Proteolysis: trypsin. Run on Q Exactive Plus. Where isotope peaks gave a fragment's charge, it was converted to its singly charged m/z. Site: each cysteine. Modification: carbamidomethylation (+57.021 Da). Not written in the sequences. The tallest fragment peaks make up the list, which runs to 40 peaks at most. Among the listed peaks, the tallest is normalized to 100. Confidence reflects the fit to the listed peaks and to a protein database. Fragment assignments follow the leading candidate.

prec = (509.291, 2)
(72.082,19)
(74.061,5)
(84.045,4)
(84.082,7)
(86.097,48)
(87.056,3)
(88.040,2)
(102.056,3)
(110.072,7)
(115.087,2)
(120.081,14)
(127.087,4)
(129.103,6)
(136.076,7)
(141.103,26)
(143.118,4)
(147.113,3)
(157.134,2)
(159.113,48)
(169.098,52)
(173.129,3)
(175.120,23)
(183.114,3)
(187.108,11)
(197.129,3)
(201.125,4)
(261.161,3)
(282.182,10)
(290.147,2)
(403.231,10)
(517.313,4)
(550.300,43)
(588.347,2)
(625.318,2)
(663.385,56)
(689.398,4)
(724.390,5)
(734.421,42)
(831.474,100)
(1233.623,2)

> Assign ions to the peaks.
mz,ion
175.120,y1 +R
290.147,y2 +D
403.231,y3 +L
550.300,y4 +F
663.385,y5 +I
734.421,y6 +A
831.474,y7 +P
187.108,b2 +SV
169.098,b2-H2O
159.113,a2
197.129,internal VP
261.161,internal IF
282.182,internal PAI
72.082,Imm-V
86.097,Imm-L/I
88.040,Imm-D
120.081,Imm-F

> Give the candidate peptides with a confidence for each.
SVPAIFLDR - 0.99

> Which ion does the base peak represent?
The annotation at m/z 831.474 is y7, which stands for the last 7 residues (PAIFLDR), charge 1+.